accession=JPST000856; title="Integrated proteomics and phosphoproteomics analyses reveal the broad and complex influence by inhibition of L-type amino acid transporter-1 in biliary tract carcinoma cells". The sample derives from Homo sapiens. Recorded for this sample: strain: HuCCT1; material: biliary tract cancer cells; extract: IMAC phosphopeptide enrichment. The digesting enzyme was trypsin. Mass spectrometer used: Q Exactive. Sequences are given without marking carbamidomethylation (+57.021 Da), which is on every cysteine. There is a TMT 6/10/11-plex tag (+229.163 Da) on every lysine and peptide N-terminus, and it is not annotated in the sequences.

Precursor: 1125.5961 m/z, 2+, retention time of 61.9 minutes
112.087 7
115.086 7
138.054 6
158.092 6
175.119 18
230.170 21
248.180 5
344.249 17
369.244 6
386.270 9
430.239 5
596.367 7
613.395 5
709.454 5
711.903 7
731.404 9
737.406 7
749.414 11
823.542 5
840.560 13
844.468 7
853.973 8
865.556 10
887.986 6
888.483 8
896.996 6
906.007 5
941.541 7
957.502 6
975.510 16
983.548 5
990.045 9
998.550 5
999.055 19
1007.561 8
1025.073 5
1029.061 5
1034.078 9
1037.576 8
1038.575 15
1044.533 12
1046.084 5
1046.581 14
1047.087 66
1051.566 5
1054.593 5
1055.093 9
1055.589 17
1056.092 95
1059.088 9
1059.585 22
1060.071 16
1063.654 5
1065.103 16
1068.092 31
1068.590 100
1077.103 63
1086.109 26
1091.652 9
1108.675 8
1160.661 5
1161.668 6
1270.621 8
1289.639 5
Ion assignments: y1 at 175.119 | y7 at 749.414 | y9 at 975.510 | b1 at 386.270 | b4 at 613.395 | b8 at 1108.675 | y1-NH3 at 158.092 | y4-H2O at 430.239 | y7-H2O at 731.404 | y9-H2O at 957.502 | y10-H3PO4 at 1044.533 | y12-H3PO4 at 1270.621 | b4-NH3 at 596.367 | b5-NH3 at 709.454 | b6-NH3 at 865.556 | b8-NH3 at 1091.652 | immonium R-NH3 at 112.087 | cleaved tag at 230.170
Putative peptide: RLGGLRPES[Phospho]PESLTSVSR
How sure: 0.75
Next best: RLGGLRPESPESLTSVS[Phospho]R - 0.05; RLGGLRPESPESLTS[Phospho]VSR - 0.05
Species: Homo sapiens
Observed mass: 2249.178 Da